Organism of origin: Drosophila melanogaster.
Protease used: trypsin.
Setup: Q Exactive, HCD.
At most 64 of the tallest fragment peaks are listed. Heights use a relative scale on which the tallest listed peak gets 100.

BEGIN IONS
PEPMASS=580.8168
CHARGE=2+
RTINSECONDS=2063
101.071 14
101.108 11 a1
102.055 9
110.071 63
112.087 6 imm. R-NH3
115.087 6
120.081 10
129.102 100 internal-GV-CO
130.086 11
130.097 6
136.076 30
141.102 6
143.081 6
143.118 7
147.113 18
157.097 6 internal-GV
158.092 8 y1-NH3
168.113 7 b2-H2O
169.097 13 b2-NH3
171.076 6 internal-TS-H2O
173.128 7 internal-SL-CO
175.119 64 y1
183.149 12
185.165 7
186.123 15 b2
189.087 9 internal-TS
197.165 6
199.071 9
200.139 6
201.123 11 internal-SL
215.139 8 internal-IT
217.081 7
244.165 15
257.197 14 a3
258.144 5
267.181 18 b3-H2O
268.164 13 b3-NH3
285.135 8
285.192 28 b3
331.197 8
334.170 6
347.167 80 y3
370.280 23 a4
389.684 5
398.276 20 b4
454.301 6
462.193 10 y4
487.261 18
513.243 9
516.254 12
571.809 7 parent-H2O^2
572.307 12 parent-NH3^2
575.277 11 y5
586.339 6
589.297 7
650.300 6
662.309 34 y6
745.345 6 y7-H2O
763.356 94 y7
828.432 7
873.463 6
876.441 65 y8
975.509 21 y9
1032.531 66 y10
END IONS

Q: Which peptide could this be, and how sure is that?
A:
#1 KGVITSLDGDR 99%

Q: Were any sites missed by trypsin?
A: Missed cleavages: 1; C-terminal to K1.

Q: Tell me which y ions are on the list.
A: y1, y3, y4, y5, y6, y7, y8, y9 and y10.